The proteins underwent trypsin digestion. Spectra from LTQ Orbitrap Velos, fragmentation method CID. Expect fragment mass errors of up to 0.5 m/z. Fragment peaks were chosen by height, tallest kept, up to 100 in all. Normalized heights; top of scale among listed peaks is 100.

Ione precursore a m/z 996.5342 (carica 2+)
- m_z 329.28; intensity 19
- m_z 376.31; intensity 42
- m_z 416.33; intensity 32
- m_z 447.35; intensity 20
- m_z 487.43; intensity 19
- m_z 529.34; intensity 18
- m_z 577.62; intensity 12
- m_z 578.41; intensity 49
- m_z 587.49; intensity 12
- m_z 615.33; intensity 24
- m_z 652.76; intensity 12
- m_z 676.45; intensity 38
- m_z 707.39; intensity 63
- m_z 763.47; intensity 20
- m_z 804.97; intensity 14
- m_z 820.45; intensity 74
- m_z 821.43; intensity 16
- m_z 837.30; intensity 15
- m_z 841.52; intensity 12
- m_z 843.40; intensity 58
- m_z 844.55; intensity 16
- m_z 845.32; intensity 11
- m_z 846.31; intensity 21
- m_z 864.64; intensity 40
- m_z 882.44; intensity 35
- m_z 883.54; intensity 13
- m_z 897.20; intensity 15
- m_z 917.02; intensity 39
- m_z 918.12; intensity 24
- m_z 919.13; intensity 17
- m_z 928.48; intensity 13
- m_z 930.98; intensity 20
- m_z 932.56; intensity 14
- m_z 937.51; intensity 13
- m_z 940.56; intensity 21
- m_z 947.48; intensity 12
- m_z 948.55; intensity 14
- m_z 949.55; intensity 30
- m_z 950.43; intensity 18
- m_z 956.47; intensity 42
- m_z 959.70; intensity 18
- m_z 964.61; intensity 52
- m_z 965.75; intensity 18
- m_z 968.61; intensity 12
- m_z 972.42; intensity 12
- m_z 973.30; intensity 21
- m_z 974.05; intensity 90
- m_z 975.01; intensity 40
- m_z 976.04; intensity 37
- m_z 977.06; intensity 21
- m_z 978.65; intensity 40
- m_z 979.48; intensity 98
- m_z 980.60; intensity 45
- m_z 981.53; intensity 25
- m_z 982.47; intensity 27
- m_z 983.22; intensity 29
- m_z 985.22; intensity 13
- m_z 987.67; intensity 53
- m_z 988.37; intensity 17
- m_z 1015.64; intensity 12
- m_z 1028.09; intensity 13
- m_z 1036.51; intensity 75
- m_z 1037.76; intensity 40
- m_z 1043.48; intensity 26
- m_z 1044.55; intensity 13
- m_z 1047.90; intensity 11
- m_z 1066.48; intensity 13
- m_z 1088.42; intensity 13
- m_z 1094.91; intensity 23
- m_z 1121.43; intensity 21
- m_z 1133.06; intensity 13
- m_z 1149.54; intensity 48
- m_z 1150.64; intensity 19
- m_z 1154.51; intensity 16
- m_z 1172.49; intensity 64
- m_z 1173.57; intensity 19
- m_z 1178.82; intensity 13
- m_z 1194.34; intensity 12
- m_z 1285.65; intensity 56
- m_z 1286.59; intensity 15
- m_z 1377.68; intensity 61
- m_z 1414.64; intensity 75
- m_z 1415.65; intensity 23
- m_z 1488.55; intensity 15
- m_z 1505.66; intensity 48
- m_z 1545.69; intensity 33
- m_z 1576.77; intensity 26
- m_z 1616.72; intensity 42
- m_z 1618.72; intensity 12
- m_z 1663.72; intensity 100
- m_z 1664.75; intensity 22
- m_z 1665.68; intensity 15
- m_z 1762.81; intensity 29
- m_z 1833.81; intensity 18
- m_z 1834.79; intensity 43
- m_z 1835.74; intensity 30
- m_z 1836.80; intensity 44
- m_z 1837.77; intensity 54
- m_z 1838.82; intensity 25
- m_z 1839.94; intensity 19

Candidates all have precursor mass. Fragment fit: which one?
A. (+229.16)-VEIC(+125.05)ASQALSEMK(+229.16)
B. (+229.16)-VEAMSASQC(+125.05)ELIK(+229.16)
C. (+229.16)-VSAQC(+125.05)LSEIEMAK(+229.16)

C, peptide (+229.16)-VSAQC(+125.05)LSEIEMAK(+229.16). Matched b and y ions by option: 4 for A, 7 for B and 24 for C.

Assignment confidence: very strong
Fragment assignments: b1+ 329.28; y1+ 376.31; b2+ 416.33; y2+ 447.35; y3+ 578.41; b4+ 615.33; y4+ 707.39; y5+ 820.45; y5+ M+1 821.43; b5+ 843.40; b5+ M+1 844.55; a6+ 928.48; y6+ 949.55; y6+ M+1 950.43; b6+ 956.47; precursor-H2O++ 987.67; y7+ 1036.51; b7+ 1043.48; b7+ M+1 1044.55; y8+ 1149.54; y8+ M+1 1150.64; b8-H2O+ 1154.51; b8+ 1172.49; b8+ M+1 1173.57; b9+ 1285.65; b9+ M+1 1286.59; y9+ 1377.68; b10+ 1414.64; b10+ M+1 1415.65; y10+ 1505.66; b11+ 1545.69; y11+ 1576.77; b12+ 1616.72; y12+ 1663.72; y12+ M+1 1664.75